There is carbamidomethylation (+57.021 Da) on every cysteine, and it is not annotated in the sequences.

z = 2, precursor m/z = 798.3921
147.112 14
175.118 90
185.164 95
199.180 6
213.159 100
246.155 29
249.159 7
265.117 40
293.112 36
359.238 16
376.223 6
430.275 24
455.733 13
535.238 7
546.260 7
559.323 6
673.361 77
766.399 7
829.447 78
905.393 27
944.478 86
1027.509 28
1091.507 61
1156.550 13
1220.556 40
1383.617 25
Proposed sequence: VLYEM[Oxidation]DGVNEALAR, probability 99%
Modified residues: oxidation on M5
Theoretical neutral mass: 1594.7661 Da
Precursor mass error: +2.2 ppm
Intensity explained: 94%
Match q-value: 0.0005
Observed mass: 1594.770 Da
Stretches of unproven order: V1-L2, G7-V8
Fragment annotation:
147.112 14 n/a
175.118 90 y_1
185.164 95 a_2
199.180 6 n/a
213.159 100 b_2
246.155 29 y_2
249.159 7 n/a
265.117 40 internal YE-CO
293.112 36 internal YE
359.238 16 y_3
376.223 6 b_3
430.275 24 y_4
455.733 13 n/a
535.238 7 n/a
546.260 7 y_10++
559.323 6 y_5
673.361 77 y_6
766.399 7 n/a
829.447 78 y_8
905.393 27 b_8-H2O
944.478 86 y_9
1027.509 28 y_10-CH4SO
1091.507 61 y_10
1156.550 13 y_11-CH4SO
1220.556 40 y_11
1383.617 25 y_12

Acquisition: Proteins were proteolysed with trypsin. MS/MS acquired on Q Exactive HF.